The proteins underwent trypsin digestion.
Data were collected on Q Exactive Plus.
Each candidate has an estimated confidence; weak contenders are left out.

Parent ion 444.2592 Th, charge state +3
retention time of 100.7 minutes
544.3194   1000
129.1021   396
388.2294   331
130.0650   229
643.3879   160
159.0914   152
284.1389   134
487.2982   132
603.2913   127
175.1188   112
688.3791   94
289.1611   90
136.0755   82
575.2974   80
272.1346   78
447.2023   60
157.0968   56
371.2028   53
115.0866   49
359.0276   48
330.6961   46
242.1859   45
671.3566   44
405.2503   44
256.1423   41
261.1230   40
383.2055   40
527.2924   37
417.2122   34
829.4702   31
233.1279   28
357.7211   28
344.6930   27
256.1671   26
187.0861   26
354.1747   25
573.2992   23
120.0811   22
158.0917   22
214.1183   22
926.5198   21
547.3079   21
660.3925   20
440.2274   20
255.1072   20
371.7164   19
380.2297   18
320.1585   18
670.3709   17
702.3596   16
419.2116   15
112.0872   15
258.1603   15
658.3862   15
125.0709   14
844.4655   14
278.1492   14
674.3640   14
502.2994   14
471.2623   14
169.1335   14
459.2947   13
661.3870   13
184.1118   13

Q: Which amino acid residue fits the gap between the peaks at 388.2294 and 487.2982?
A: The distance between the peaks is 99.0688, which fits the residue mass of valine (V), 99.0684.

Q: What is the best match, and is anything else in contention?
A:
1) LKYPWVGVVNR [high, 98%]

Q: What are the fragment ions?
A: 175.12 is y(1) | 289.16 is y(2) | 388.23 is y(3) | 487.30 is y(4) | 544.32 is y(5) | 643.39 is y(6) | 829.47 is y(7) | 926.52 is y(8) | 242.19 is b(2) | 405.25 is b(3) | 502.30 is b(4) | 688.38 is b(5) | 344.69 is b(5)^2 | 844.47 is b(7) | 158.09 is y(1)-17 | 272.13 is y(2)-17 | 371.20 is y(3)-17 | 527.29 is y(5)-17 | 670.37 is b(5)-18 | 671.36 is b(5)-17 | 129.10 is int VG-28 | 157.10 is int VG | 214.12 is int VN | 233.13 is int YP-28 | 256.14 is int PW-28 | 256.17 is int VGV | 261.12 is int YP | 284.14 is int PW | 383.21 is int PWV | 440.23 is int PWVG | 447.20 is int YPW | 575.30 is int KYPW | 112.09 is imm. R-17 | 136.08 is imm. Y | 159.09 is imm. W

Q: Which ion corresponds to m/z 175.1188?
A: The peak at m/z 175.1188 belongs to y(1), i.e. the last residue (R), charge 1+.